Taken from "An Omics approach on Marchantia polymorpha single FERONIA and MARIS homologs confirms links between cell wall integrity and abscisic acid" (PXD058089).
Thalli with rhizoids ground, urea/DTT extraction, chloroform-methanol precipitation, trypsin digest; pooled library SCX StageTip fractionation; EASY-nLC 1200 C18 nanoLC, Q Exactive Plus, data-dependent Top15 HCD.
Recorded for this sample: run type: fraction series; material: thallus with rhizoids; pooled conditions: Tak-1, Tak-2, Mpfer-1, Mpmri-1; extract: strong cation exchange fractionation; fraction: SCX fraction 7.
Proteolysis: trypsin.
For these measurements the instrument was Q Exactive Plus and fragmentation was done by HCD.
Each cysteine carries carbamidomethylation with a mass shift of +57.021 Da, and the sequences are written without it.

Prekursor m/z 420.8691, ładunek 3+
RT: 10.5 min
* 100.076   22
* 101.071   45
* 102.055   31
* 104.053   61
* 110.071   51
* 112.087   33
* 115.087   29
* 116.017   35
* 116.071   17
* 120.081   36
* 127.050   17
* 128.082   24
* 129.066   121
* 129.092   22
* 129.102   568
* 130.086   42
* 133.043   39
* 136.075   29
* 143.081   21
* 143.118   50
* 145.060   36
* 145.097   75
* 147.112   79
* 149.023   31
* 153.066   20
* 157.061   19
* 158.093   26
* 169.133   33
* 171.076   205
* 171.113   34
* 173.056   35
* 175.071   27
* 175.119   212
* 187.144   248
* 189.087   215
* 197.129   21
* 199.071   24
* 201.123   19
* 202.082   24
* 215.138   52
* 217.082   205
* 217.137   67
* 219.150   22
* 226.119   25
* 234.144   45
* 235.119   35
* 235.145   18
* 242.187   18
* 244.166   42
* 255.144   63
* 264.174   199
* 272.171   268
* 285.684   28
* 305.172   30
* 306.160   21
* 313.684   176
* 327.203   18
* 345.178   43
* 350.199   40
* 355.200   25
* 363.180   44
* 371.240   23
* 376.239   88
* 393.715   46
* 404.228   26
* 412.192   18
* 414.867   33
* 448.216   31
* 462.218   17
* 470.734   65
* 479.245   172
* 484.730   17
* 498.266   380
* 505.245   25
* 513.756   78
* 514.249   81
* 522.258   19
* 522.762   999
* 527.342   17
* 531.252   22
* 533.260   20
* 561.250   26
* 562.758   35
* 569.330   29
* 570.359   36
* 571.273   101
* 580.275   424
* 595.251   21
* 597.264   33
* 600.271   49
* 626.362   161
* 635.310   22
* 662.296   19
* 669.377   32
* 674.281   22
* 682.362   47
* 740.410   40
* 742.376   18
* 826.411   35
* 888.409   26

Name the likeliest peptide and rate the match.
TDSNGSGDRVPR (99%)

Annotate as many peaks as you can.
mz,ion
175.119,y1
272.171,y2
371.240,y3
527.342,y4
264.174,y4²⁺
350.199,y6²⁺
393.715,y7²⁺
479.245,y9²⁺
522.762,y10²⁺
580.275,y11²⁺
217.082,b2
158.093,y1-NH3
255.144,y2-NH3
682.362,y6-NH3
826.411,y8-NH3
470.734,y9-NH3²⁺
513.756,y10-H2O²⁺
514.249,y10-NH3²⁺
571.273,y11-H2O²⁺
199.071,b2-H2O
189.087,a2
414.867,precursor-H2O³⁺
127.050,int. GS-H2O
145.060,int. GS
169.133,int. VP-CO
173.056,int. GD
197.129,int. VP
202.082,int. SN
112.087,imm. R-NH3

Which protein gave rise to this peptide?
COP1-interacting protein 7 (MARPO_0190s0014, A0A2R6W183), residues 1868 to 1879.

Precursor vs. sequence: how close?
Using the theoretical m/z of 420.8691, one obtains an error of 0.0 ppm.

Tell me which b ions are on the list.
b2.